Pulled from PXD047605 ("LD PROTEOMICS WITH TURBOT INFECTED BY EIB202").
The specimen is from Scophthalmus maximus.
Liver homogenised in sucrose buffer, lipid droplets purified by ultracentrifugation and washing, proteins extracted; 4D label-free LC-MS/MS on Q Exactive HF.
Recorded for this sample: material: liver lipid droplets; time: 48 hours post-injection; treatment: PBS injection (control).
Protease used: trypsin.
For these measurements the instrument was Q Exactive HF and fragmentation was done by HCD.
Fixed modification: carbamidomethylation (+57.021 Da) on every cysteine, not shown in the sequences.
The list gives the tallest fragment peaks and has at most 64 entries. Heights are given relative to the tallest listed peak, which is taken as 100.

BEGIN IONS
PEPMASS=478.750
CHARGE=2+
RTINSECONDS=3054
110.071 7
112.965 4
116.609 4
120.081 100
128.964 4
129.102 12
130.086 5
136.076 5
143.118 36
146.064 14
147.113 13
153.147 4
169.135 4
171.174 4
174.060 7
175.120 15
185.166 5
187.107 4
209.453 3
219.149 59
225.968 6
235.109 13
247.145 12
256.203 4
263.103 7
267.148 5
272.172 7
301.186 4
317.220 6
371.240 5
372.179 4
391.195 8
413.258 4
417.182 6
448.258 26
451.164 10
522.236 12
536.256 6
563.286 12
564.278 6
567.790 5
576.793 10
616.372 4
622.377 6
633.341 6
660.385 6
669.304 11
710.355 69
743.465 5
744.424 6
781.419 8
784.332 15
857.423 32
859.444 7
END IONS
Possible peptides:
- VFFDMGIK (99%)
PTMs: none
Formula: C46H69N9O11S
Monoisotopic mass: 955.4837 Da
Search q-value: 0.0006
Order taken from the database: G6-I7
Assignments: 120.081 imm. F, 129.102 y1-H2O, 130.086 y1-NH3, 147.113 y1, 219.149 a2, 235.109 internal-FD-CO, 247.145 b2, 263.103 internal-FD, 317.220 y3, 417.182 internal-DMGI, 448.258 y4, 451.164 internal-FDMG, 563.286 y5, 710.355 y6, 857.423 y7